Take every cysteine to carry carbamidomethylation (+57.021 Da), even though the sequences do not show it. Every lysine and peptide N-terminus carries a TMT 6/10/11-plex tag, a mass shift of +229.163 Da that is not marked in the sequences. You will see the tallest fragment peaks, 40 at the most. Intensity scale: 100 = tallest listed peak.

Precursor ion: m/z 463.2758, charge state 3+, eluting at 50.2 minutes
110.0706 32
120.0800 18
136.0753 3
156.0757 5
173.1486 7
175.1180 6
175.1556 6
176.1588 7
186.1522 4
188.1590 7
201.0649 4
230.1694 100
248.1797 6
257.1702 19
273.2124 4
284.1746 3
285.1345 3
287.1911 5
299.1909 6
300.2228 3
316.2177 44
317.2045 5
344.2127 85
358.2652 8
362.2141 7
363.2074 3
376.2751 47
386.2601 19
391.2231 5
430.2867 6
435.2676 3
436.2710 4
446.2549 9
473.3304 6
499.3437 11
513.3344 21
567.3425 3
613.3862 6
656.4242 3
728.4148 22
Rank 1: GVLNDFHK
Reliability: 99%
Modifications: only the fixed ones
Molecular formula: C58[13C]8H104N14[15N]2O16
Error: +2.2 ppm
Share of listed intensity explained: 55%
Backbone bonds with an ion: 7 of 7
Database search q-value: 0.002
Measured neutral mass: 1386.806 Da
Stretches of unproven order: none
Annotation: 376.2751 y1, 513.3344 y2, 257.1702 y2^2, 287.1911 b1, 386.2601 b2, 499.3437 b3, 613.3862 b4, 728.4148 b5, 358.2652 a2, 110.0706 immonium H, 120.0800 immonium F, 230.1694 whole tag

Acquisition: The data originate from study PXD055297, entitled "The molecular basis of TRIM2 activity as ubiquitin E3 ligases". Species listed for the study: Homo sapiens and Mus musculus. Sample details: method: TMT isobaric labelling, high pH reversed-phase fractionation, nanoLC-MS/MS DDA; fraction: fraction 3. The protease here was trypsin. Fragmentation: HCD.